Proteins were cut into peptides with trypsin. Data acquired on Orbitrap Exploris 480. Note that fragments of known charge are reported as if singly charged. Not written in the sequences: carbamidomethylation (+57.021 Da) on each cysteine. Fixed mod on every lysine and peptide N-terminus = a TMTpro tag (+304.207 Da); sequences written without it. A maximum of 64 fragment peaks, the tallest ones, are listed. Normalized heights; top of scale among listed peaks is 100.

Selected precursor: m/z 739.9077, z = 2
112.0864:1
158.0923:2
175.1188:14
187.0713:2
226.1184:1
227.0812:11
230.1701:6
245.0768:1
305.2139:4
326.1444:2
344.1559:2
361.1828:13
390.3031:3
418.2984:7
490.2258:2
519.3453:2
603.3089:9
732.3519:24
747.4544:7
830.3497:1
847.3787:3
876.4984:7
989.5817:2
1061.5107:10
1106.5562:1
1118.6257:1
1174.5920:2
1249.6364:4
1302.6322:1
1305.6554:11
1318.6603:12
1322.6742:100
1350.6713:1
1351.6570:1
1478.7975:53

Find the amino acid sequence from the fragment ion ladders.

The precursor appears at m/z 739.9077 with charge 2+; its neutral mass is 1477.801 Da.

Stepping through the y ions from the C-terminus, beginning from water plus a proton (19.018):
y1 175.1188: +156.1010 = R
y? 361.1828: +186.0640 = a gap that fits W, or A + D, or E + G (order open)
y? 490.2258: +129.0430 = E
y? 603.3089: +113.0831 = L/I
y? 732.3519: +129.0430 = E
y? 847.3787: +115.0268 = D
y? 1061.5107: +214.1320 = a gap that fits L/I + T (order open)
From the last y ion to the intact peptide (MH+): 417.30 = L/I with the terminal +304.21

b series | from N-terminus | start H+ (1.007):
b1 418.2984: +417.2911 = L/I with the terminal +304.21
b2 519.3453: +101.0469 = T
b4 747.4544: +228.1091 = a gap that fits D + L/I, or E + V, or M + P (order open)
b5 876.4984: +129.0440 = E
b6 989.5817: +113.0833 = L/I
b7 1118.6257: +129.0440 = E
The gap from the last b ion to the whole peptide (MH+, less water) is 342.17, which corresponds to a gap that fits R + W (order open)

b 519.3453 plus y 847.3787 differs from the neutral mass plus two protons by 113.09 = L/I

Sequence with mass gaps: LTLDELE[186.0640]R. Each L may be isoleucine.

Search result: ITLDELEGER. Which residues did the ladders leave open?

The gap of 186.0640 is GE, calculated 186.064.
Its calculated mass is 1477.795 Da, and the precursor gives 1477.801.

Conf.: 99%
What each peak is: {"imm. R-NH3": 112.09, "y1-NH3+": 158.09, "y1+": 175.12, "whole tag": 305.21, "y3-NH3+": 344.16, "y3+": 361.18, "a1+": 390.30, "b1+": 418.30, "y4+": 490.23, "b2+": 519.35, "y5+": 603.31, "y6+": 732.35, "b4+": 747.45, "y7-NH3+": 830.35, "y7+": 847.38, "b5+": 876.50, "b6+": 989.58, "y9+": 1061.51, "b7+": 1118.63, "prec+": 1478.80}